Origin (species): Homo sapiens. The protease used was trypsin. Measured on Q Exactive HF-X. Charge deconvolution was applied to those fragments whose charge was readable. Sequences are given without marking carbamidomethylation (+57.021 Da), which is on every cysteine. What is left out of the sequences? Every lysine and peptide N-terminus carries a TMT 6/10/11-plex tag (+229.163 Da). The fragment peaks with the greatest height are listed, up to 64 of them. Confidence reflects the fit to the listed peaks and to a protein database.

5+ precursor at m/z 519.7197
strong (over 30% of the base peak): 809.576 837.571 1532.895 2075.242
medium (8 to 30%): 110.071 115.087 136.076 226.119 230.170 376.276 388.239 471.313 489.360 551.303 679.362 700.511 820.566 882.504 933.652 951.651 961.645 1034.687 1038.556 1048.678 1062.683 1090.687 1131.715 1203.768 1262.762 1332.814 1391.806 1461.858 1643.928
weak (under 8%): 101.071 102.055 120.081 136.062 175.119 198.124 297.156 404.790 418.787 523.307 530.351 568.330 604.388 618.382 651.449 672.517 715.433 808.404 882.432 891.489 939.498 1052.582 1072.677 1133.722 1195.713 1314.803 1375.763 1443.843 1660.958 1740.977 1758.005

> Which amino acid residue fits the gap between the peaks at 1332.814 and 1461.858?
The separation is 129.044, consistent with glutamate (E) at residue mass 129.043.

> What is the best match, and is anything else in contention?
LKHPQAEEIEKDIK, 0.99

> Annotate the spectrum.
b3 at 837.57, a3 at 809.58, y9 at 1532.90, b2 at 700.51, cleaved tag at 230.17, y5 at 1090.69, imm. H at 110.07, y6 at 1203.77, y7 at 1332.81, y1 at 376.28, b5 at 1062.68, y8 at 1461.86, a5 at 1034.69, internal PQ at 226.12, y2 at 489.36, y4 at 961.65, b8 at 1391.81, y10-17 at 1643.93, b7 at 1262.76, y10 at 1660.96, y11-17 at 1740.98, a2 at 672.52, y7-18 at 1314.80, internal PQ-28 at 198.12, imm. Q at 101.07, b6 at 1133.72, imm. E at 102.06, y8-18 at 1443.84, internal PQA at 297.16, y3 at 604.39, y11 at 1758.01, y5-18 at 1072.68